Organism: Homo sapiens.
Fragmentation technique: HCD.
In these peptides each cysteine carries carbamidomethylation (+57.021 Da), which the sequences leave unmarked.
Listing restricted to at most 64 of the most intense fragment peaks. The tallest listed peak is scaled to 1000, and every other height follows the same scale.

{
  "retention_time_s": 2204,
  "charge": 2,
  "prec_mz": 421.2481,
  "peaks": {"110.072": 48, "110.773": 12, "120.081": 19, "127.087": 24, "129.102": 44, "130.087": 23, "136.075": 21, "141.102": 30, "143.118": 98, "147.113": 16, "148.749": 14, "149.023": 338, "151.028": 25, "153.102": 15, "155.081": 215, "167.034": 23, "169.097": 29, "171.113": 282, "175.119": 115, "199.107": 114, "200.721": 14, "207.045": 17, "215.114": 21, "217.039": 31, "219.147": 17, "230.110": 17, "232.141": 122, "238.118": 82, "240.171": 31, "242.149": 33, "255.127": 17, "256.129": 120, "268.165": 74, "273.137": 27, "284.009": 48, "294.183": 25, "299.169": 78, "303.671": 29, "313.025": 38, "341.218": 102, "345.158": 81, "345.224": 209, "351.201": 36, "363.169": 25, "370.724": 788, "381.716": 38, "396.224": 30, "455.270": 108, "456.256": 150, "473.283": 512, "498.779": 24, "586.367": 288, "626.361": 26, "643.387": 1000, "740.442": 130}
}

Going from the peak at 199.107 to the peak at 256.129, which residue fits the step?
The match is glycine (G): gap 57.022, residue mass 57.021.

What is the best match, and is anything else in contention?
TPGIQIGR
Reliability: 99%

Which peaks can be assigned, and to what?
{"internal PG-CO": 127.09, "internal PG": 155.08, "a2": 171.11, "y1": 175.12, "b2": 199.11, "y2-NH3": 215.11, "y2": 232.14, "b3-H2O": 238.12, "internal IQ": 242.15, "b3": 256.13, "internal PGI": 268.17, "internal GIQ": 299.17, "y3": 345.22, "b4-H2O": 351.20, "y7(2+)": 370.72, "internal PGIQ": 396.22, "y4-H2O": 455.27, "y4-NH3": 456.26, "y4": 473.28, "y5": 586.37, "y6-NH3": 626.36, "y6": 643.39, "y7": 740.44}

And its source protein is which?
Medium-chain specific acyl-CoA dehydrogenase, mitochondrial (ACADM, P11310), residues 228 to 235.

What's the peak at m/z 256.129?
m/z 256.129 is labelled b3, which refers to the first 3 residues (TPG), charge 1+.

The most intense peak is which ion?
The ion observed at m/z 643.387 is y6. It represents the last 6 residues (GIQIGR), charge 1+.

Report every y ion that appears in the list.
y1, y2, y3, y4, y5, y6 and y7.